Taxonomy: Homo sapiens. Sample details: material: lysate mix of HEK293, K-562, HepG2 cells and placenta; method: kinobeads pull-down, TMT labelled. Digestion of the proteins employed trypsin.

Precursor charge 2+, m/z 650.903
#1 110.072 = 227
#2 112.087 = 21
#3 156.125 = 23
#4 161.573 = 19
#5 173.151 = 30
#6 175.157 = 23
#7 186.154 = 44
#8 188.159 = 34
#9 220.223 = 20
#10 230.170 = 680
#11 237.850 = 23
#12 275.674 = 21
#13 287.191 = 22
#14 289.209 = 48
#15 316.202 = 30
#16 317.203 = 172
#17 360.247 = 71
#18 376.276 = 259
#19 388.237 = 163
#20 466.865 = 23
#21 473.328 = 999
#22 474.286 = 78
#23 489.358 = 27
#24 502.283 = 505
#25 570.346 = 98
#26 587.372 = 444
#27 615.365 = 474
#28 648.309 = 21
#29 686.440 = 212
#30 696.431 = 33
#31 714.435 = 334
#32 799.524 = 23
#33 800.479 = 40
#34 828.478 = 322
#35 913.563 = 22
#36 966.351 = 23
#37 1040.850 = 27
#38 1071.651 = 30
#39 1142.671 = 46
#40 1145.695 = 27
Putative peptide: [TMT6plex]-SANLVNPK[TMT6plex] [0.99]
Calculated mass: 1299.7916 Da
Bond coverage: 7 of 7
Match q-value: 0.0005
Protein: Proline-serine-threonine phosphatase-interacting protein 2 (PSTPIP2, Q9H939)
Position in protein: 161-168
Organism: Homo sapiens
Order not shown by the fragments: none
What each peak is:
#1 110.072 = 227 [none]
#2 112.087 = 21 [none]
#3 156.125 = 23 [none]
#4 161.573 = 19 [none]
#5 173.151 = 30 [none]
#6 175.157 = 23 [none]
#7 186.154 = 44 [none]
#8 188.159 = 34 [none]
#9 220.223 = 20 [none]
#10 230.170 = 680 [intact tag]
#11 237.850 = 23 [none]
#12 275.674 = 21 [none]
#13 287.191 = 22 [none]
#14 289.209 = 48 [a1]
#15 316.202 = 30 [none]
#16 317.203 = 172 [b1]
#17 360.247 = 71 [a2]
#18 376.276 = 259 [y1]
#19 388.237 = 163 [b2]
#20 466.865 = 23 [none]
#21 473.328 = 999 [y2]
#22 474.286 = 78 [a3]
#23 489.358 = 27 [none]
#24 502.283 = 505 [b3]
#25 570.346 = 98 [y3-17]
#26 587.372 = 444 [y3]
#27 615.365 = 474 [b4]
#28 648.309 = 21 [none]
#29 686.440 = 212 [y4]
#30 696.431 = 33 [b5-18]
#31 714.435 = 334 [b5]
#32 799.524 = 23 [y5]
#33 800.479 = 40 [a6]
#34 828.478 = 322 [b6]
#35 913.563 = 22 [y6]
#36 966.351 = 23 [none]
#37 1040.850 = 27 [none]
#38 1071.651 = 30 [none]
#39 1142.671 = 46 [none]
#40 1145.695 = 27 [none]